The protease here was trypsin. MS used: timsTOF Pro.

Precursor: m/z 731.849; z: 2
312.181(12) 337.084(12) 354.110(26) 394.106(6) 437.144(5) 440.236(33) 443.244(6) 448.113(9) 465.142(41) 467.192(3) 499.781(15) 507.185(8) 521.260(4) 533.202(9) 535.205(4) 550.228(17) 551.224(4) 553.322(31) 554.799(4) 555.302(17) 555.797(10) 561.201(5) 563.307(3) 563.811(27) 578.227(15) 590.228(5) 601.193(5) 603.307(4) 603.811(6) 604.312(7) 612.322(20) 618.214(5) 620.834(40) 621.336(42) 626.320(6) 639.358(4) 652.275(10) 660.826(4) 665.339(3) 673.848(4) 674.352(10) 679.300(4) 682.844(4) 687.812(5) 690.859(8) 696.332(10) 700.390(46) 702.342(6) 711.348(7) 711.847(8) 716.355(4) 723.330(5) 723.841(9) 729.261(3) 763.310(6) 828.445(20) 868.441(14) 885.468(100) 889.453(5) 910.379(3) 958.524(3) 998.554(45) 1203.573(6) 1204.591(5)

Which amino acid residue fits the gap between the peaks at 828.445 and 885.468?
Spacing 57.023 -> glycine (G), residue mass 57.021.

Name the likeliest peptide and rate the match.
AC(triox)NQLGQFLQHR
Posterior probability: 90%

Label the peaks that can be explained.
885.468 y_7 | 700.390 y_5 | 998.554 y_8 | 621.336 y_10^2+i | 465.142 b_4 | 620.834 y_10^2 | 440.236 y_3 | 553.322 y_4 | 563.811 y_9^2 | 612.322 y_10-NH3^2 | 828.445 y_6 | 550.228 a_5 | 555.302 y_9-NH3^2 | 499.781 y_8^2 | 578.227 b_5 | 868.441 y_7-NH3 | 312.181 y_2 | 337.084 b_3 | 696.332 y_11^2 | 448.113 b_4-NH3 | 507.185 internal C(triox)NQL | 394.106 internal C(triox)NQ | 763.310 b_7 | 443.244 y_7^2 | 561.201 b_5-NH3 | 687.812 y_11-NH3^2 | 437.144 a_4 | 723.330 precursor-NH3^2 | 618.214 b_6-NH3 | 910.379 b_8

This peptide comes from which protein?
AP-2 complex subunit alpha-1 (AP2A1, O95782), residues 330 to 341; the same sequence is also encoded elsewhere (other genes: 1).

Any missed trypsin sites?
Count: 0.